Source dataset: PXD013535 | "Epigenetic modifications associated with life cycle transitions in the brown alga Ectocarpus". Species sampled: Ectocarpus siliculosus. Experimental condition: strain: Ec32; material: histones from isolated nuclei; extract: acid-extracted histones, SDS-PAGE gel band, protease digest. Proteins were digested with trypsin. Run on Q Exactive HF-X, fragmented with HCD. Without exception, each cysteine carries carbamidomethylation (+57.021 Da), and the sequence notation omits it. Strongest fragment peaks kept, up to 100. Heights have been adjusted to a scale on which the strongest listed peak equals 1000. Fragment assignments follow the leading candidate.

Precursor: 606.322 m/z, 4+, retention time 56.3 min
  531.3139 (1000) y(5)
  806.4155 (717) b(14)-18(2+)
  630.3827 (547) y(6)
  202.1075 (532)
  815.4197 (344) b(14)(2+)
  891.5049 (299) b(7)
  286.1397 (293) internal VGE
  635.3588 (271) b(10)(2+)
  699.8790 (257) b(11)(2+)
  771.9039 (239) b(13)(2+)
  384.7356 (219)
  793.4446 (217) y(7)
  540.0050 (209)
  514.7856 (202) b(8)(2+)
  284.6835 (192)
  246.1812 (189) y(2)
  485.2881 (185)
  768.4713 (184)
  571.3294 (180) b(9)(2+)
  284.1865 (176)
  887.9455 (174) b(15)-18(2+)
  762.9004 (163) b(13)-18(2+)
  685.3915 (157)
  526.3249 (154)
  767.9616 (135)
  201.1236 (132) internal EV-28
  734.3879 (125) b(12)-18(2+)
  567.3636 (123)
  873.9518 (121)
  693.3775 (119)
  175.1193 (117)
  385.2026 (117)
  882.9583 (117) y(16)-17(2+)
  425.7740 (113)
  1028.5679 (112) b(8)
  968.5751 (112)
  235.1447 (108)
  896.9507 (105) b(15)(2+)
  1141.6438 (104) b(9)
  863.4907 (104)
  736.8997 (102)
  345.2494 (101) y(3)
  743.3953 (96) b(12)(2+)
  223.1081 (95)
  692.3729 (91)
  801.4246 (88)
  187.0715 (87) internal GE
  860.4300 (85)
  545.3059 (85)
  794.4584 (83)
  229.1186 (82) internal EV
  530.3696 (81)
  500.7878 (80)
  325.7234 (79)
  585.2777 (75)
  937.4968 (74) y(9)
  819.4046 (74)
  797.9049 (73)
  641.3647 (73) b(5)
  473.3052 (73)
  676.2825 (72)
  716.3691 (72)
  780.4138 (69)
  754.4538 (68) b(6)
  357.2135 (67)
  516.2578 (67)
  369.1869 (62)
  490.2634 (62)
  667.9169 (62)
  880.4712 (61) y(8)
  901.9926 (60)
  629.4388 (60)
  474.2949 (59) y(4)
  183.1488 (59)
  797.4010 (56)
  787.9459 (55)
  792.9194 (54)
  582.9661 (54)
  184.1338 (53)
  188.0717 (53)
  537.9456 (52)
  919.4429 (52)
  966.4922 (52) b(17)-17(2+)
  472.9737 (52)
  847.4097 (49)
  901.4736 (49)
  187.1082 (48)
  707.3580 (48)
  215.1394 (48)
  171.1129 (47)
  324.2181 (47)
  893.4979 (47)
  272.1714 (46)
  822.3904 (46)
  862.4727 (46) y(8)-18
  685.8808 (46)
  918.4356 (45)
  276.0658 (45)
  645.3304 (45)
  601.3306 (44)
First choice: LLREELHHLQESGSYVGEVVK (near certain)
Mods: none
Chemical formula: C107H172N30O34
Theoretical neutral mass: 2421.2652 Da
Matched intensity: 51%
Bonds covered: 15 of 20
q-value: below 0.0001
Source protein: AAA+ ATPase domain-containing protein (Esi_0031_0072, D8LKV9)
Position in protein: 50-70
Precursor neutral mass: 2421.259 Da
Residues whose order the peaks leave open: L1-E5, V20-K21